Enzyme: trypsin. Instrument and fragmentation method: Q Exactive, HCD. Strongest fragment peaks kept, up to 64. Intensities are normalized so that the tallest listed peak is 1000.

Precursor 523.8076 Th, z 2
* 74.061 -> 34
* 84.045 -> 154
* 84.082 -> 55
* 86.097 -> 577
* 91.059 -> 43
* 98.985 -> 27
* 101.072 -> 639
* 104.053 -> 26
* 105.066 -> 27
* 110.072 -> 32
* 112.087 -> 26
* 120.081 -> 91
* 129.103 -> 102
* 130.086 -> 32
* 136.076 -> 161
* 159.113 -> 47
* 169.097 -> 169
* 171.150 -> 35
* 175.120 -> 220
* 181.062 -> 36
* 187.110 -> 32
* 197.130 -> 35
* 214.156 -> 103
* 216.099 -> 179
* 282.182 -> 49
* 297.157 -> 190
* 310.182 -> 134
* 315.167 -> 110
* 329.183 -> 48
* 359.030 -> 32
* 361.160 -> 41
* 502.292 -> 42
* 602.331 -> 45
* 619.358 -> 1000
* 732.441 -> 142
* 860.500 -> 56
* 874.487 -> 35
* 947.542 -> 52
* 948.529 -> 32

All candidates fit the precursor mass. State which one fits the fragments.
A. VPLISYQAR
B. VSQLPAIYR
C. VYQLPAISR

It's B: VSQLPAIYR.

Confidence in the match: 99%
Assignments: 175.120 -> y1 | 619.358 -> y5 | 310.182 -> y5 2+ | 732.441 -> y6 | 860.500 -> y7 | 187.110 -> b2 | 315.167 -> b3 | 602.331 -> y5-NH3 | 169.097 -> b2-H2O | 297.157 -> b3-H2O | 159.113 -> a2 | 216.099 -> internal-SQ | 282.182 -> internal-LPA | 329.183 -> internal-SQL | 84.045 -> imm Q-NH3 | 86.097 -> imm L/I | 101.072 -> imm Q | 112.087 -> imm R-NH3 | 136.076 -> imm Y